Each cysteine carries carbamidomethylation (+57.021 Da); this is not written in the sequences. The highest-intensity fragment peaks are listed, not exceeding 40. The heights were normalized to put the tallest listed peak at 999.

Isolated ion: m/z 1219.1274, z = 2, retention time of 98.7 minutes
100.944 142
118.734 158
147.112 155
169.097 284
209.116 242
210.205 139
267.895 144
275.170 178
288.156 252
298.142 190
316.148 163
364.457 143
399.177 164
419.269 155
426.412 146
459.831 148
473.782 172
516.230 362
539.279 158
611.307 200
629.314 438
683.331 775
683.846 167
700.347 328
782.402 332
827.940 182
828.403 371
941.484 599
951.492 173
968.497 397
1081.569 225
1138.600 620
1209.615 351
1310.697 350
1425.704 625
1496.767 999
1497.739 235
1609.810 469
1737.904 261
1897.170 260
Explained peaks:
mz,ion
147.112,y1 +K
275.170,y2 +Q
539.279,y4 +TY
683.331,y6 +GS
782.402,y7 +V
968.497,y9 +SV
1081.569,y10 +L
1138.600,y11 +G
1310.697,y13 +TA
1425.704,y14 +D
1496.767,y15 +A
1609.810,y16 +L
1737.904,y17 +Q
316.148,b3 +DSL
516.230,b5 +AE
629.314,b6 +L
700.347,b7 +A
828.403,b8 +Q
941.484,b9 +L
951.492,y9-NH3
298.142,b3-H2O
611.307,b6-H2O
288.156,a3
Rank 1: DSLAELAQLADTAGLSVVGSTYQK
Match confidence: 0.99
Runners-up: none found
Modifications: none
Chemical formula: C105H173N27O39
Precursor error: +0.8 ppm
Backbone bonds with an ion: 16 of 23
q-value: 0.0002
Protein match: Hflx-type G domain-containing protein (AXG93_500s1000, A0A176WRM1)
Position in protein: 262-285
Protein's organism: Marchantia polymorpha
Stretches of unproven order: D1-L3, A4-E5, T12-A13, S16-V17, G19-S20, T21-Y22

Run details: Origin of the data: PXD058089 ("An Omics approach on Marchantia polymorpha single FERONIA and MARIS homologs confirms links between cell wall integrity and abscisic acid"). Species: Marchantia polymorpha. The sample: run type: fraction series; material: thallus with rhizoids; pooled conditions: Tak-1, Tak-2, Mpfer-1, Mpmri-1; extract: strong cation exchange fractionation; fraction: SCX fraction 6. Digestion: trypsin. The measurements used Q Exactive Plus as the mass spectrometer and HCD for fragmentation.